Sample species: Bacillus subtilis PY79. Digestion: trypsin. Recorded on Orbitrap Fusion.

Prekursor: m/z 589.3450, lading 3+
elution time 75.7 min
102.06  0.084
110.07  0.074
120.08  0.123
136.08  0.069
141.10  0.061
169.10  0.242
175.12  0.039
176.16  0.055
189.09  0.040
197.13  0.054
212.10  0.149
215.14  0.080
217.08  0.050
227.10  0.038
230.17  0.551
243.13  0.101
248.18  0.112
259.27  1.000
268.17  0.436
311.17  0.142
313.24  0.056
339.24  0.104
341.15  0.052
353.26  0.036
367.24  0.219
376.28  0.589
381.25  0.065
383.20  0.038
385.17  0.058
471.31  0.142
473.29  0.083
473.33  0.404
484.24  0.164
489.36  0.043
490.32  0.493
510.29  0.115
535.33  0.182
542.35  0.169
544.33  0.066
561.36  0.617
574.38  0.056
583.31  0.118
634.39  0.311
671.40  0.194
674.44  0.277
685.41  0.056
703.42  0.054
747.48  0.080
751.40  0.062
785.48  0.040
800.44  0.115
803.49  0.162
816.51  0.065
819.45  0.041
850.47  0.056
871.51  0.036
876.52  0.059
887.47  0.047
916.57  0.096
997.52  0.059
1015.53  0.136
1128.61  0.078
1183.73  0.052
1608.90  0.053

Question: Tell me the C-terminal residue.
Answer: Lysine [K].

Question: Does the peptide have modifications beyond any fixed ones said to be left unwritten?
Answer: Yes, namely a TMT 6/10/11-plex tag on K15.

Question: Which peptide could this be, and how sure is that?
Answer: TDPAVVPAVIEIANK[TMT6plex] (99%)

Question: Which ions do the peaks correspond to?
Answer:
102.06: immonium E
189.09: a(2)
217.08: b(2)
230.17: intact tag
268.17: internal PAV
367.24: internal PAVV
376.28: y(1)
381.25: internal PAVI
385.17: b(4)
473.29: y(2)-NH3
484.24: b(5)
490.32: y(2)
510.29: internal PAVIE
535.33: y(8)-NH3^2
544.33: y(3)-NH3
561.36: y(3)
583.31: b(6)
674.44: y(4)
751.40: b(8)
785.48: y(5)-H2O
803.49: y(5)
850.47: b(9)
916.57: y(6)
1183.73: y(9)

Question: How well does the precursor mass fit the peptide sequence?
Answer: Referenced to the computed m/z of 589.3469, the error is -3.2 ppm.

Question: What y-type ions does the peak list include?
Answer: y1, y2, y3, y4, y5, y6 and y9.